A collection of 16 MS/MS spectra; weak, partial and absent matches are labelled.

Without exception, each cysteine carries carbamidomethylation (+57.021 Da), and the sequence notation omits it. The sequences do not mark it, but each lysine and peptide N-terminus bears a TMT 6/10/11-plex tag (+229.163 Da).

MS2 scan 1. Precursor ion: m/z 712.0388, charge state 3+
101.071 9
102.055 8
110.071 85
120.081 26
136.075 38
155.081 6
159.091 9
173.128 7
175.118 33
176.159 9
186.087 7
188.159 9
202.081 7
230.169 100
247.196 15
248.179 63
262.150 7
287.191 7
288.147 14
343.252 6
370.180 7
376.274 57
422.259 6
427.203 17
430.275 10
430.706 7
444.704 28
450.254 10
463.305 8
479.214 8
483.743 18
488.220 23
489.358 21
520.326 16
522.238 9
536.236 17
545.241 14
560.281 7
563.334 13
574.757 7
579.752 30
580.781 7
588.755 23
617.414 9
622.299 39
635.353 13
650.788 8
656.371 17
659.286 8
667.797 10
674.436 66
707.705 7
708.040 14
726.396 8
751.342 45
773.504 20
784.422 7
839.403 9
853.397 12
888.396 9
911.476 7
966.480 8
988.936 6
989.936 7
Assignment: no confident match

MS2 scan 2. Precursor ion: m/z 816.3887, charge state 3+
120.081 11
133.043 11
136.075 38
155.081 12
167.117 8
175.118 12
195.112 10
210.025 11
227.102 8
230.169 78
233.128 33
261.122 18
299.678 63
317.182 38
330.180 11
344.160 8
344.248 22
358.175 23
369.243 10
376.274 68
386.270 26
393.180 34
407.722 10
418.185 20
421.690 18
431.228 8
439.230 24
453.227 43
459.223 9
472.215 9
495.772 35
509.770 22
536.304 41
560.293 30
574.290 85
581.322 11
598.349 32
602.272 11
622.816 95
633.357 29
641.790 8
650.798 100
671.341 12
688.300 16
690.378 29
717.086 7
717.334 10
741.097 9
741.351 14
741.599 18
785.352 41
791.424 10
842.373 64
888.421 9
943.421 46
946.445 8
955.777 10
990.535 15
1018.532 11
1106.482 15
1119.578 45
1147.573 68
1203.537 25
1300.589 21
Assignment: none found

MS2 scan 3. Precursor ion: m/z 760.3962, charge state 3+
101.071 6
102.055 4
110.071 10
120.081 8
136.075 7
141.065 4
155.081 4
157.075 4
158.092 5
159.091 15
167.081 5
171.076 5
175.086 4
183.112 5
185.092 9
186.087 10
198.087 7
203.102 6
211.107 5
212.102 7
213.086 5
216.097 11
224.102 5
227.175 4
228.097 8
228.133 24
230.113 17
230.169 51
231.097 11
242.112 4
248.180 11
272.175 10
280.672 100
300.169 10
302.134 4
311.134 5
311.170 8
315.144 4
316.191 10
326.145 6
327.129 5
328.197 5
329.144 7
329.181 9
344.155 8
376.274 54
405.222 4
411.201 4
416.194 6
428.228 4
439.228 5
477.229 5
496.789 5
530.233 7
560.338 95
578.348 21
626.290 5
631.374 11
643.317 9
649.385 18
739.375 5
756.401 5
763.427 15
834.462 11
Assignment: not identified

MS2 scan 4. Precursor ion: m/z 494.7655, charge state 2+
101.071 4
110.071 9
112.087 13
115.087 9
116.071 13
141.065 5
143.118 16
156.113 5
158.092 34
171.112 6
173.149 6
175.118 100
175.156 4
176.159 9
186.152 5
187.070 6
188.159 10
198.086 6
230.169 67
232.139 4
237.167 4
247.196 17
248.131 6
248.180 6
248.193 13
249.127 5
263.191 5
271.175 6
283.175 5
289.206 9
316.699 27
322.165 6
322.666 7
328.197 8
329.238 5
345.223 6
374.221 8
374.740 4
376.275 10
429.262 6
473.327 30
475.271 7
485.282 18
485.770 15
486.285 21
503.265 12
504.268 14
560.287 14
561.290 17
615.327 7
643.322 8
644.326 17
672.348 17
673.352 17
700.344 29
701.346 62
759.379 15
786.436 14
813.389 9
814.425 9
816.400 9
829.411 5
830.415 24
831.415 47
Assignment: no confident match

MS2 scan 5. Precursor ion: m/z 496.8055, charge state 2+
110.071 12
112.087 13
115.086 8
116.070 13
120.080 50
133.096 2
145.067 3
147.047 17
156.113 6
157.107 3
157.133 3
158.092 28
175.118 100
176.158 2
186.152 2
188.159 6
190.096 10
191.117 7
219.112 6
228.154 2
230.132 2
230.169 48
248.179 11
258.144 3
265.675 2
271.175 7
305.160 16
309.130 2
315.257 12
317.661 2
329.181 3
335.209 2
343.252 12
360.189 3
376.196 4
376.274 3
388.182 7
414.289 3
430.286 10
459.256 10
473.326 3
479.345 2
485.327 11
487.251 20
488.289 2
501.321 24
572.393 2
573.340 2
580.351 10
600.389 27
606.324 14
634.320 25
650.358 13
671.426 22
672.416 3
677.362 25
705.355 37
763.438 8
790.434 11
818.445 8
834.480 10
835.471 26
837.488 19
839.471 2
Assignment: ISAVAFR (0.75)
Assignments:
175.12 → y1
120.08 → immonium F
230.17 → tag ion
158.09 → y1-17
600.39 → b4
501.32 → b3
671.43 → b5
305.16 → y2-17
650.36 → y6
112.09 → immonium R-17
343.25 → b1
315.26 → a1
430.29 → b2
191.12 → internal AF-28
219.11 → internal AF
376.20 → y3-17
473.33 → a3
157.11 → y1-18
258.14 → internal SAV
329.18 → internal SAVA
488.29 → p-17^2+
572.39 → a4

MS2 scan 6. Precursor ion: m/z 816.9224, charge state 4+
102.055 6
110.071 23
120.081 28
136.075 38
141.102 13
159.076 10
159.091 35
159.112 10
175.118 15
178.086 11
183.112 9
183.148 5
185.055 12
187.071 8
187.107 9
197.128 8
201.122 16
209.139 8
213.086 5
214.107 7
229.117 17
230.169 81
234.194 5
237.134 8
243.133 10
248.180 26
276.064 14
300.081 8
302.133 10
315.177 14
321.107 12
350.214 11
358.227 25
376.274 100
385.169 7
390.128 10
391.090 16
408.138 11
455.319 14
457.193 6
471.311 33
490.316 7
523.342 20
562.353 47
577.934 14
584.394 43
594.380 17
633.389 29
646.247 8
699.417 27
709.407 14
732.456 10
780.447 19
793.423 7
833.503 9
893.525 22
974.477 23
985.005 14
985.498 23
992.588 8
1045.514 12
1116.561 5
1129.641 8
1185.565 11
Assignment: no reliable match

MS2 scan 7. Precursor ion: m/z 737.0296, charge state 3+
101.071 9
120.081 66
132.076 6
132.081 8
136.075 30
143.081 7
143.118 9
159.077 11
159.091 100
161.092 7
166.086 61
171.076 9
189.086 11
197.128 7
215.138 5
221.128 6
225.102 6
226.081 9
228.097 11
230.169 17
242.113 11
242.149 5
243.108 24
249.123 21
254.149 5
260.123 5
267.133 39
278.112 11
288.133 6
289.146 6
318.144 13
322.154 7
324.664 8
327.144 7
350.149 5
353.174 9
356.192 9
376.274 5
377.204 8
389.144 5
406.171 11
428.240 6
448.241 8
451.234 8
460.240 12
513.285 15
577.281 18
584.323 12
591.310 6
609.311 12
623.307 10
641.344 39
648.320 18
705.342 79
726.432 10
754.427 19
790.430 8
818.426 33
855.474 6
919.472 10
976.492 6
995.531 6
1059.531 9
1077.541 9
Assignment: unidentified

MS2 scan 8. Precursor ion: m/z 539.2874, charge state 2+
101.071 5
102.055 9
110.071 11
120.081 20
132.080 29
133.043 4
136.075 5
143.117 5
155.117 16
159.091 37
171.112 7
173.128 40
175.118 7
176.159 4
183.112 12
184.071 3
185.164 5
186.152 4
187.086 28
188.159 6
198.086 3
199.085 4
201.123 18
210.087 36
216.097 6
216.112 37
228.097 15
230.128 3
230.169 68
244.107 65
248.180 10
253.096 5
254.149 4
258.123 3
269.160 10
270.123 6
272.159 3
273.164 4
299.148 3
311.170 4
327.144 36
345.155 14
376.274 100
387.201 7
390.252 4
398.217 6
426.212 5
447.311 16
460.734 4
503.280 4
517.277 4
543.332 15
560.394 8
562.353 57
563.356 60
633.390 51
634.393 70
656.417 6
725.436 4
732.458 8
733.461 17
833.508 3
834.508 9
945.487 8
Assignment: unassigned

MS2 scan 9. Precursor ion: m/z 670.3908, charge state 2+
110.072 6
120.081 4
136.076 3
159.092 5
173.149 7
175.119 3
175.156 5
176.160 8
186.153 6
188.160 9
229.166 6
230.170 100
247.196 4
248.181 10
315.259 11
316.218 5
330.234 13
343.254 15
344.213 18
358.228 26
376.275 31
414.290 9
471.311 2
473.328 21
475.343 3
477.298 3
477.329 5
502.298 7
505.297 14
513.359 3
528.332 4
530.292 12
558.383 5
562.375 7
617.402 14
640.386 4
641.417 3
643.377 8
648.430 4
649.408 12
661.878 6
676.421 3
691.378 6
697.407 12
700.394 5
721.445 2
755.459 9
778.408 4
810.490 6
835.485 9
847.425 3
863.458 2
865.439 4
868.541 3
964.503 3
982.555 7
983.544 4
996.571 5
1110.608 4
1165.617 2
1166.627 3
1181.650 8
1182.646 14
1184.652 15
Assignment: QFWSSVK (0.85)
Assignments:
230.17 → tag ion
376.28 → y1
358.23 → b1
505.30 → b2
330.23 → a1
649.41 → y4
835.49 → y5
982.56 → y6
562.38 → y3
661.88 → p-17^2+
691.38 → b3
159.09 → immonium W
778.41 → b4
865.44 → b5
120.08 → immonium F
847.43 → b5-18
475.34 → y2
964.50 → b6
477.30 → a2

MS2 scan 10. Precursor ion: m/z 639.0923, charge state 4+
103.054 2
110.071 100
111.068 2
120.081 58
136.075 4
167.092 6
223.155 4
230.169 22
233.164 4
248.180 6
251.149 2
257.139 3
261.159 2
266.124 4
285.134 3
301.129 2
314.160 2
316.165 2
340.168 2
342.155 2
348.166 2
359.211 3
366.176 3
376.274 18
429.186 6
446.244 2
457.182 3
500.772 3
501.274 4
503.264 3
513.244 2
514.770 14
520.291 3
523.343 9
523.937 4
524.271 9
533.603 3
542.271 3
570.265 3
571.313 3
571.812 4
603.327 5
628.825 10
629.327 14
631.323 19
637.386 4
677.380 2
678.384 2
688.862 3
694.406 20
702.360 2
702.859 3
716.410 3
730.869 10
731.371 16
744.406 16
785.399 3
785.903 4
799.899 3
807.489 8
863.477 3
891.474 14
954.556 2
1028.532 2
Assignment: no confident match

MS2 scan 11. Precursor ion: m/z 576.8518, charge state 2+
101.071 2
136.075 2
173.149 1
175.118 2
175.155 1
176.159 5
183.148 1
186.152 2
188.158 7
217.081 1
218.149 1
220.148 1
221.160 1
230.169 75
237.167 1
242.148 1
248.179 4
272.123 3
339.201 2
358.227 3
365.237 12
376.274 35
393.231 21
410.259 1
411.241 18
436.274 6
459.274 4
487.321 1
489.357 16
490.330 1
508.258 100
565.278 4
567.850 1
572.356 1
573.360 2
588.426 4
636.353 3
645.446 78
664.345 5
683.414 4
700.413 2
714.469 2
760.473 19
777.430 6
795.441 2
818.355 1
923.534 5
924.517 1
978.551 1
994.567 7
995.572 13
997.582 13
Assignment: unknown

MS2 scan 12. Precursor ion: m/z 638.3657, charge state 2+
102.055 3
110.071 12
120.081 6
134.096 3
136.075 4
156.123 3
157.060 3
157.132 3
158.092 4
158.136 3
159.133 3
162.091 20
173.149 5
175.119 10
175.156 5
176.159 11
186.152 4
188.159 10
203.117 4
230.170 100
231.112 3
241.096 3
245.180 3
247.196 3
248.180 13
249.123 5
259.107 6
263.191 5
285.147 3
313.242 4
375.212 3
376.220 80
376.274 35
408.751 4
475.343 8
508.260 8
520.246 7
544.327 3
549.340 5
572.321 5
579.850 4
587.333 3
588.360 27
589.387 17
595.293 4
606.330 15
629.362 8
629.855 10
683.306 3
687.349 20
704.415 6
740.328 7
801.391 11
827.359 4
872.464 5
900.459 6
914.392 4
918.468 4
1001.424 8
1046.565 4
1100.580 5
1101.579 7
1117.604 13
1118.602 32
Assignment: DIGGDNVK (0.50)
Assignments:
230.17 → tag ion
376.27 → y1
687.35 → b5
589.39 → y3
801.39 → b6
629.86 → p-17^2+
629.36 → p-18^2+
475.34 → y2
900.46 → b7
704.42 → y4
572.32 → b4
872.46 → a7
544.33 → a4

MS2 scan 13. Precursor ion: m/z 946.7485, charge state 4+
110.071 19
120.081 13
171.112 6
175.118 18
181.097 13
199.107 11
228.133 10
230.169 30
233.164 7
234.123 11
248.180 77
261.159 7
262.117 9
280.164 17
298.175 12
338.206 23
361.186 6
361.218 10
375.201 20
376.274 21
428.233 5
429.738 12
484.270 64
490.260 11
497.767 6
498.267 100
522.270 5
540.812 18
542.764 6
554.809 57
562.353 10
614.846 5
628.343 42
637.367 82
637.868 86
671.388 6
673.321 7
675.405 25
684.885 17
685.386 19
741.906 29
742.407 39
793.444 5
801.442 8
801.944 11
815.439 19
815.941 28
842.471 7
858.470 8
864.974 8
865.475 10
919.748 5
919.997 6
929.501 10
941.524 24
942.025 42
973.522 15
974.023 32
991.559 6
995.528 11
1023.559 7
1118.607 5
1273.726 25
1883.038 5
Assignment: unidentified

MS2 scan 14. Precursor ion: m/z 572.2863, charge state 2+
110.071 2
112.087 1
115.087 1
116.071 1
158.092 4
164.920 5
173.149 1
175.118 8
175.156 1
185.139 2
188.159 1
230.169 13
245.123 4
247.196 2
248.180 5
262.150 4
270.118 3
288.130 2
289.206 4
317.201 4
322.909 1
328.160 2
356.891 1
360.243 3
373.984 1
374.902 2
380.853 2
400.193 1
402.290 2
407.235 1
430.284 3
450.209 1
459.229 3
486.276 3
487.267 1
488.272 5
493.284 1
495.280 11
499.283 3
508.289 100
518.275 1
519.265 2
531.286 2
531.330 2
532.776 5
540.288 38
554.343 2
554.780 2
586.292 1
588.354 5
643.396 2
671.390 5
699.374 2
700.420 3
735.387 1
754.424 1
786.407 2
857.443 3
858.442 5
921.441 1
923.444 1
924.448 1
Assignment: SLTGM[Oxidation]M[Oxidation]SR (0.90)
Assignments:
540.29 → p-64^2+
230.17 → tag ion
175.12 → y1
671.39 → b5-64
588.35 → b4
158.09 → y1-17
245.12 → y2-17
317.20 → b1
289.21 → a1
262.15 → y2
430.28 → b2
531.33 → b3
402.29 → a2
112.09 → immonium R-17
735.39 → b5

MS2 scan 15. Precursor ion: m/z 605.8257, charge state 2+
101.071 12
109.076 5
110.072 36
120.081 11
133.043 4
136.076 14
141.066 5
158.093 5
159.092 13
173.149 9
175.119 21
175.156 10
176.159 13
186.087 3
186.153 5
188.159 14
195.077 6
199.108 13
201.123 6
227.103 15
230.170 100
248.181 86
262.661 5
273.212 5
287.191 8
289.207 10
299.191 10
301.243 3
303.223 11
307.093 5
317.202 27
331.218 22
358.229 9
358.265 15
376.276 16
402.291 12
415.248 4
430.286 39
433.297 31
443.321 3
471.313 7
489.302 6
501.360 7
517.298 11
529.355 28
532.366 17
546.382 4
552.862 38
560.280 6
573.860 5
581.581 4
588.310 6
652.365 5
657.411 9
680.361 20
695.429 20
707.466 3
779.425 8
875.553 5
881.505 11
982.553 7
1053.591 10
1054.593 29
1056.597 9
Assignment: no peptide assigned

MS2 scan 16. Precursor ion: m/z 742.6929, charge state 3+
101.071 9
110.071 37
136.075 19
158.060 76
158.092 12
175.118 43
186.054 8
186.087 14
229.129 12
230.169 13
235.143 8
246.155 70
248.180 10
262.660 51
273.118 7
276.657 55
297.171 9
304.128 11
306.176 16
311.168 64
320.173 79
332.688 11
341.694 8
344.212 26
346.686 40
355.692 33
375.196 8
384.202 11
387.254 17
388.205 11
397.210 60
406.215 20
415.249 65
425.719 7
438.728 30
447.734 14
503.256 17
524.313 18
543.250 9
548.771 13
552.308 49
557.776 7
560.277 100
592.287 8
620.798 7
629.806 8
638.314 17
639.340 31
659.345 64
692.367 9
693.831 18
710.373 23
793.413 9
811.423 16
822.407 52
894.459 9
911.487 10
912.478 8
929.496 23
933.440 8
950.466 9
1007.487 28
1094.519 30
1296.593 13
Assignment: none found

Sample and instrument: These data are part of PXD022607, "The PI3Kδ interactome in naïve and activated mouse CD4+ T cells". Source species: Mus musculus. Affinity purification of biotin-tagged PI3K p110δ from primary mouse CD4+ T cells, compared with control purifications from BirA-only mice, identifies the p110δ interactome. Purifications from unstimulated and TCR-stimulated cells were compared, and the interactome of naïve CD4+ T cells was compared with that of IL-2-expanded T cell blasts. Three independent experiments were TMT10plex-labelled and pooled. Sample details: material: CD4+ T cell blasts; extract: streptavidin affinity purification; mixed: p110δ-AviTag vs control pull-down, unstimulated vs TCR-stimulated. Digested with trypsin. The spectra come from Q Exactive Plus, and fragmentation was by HCD.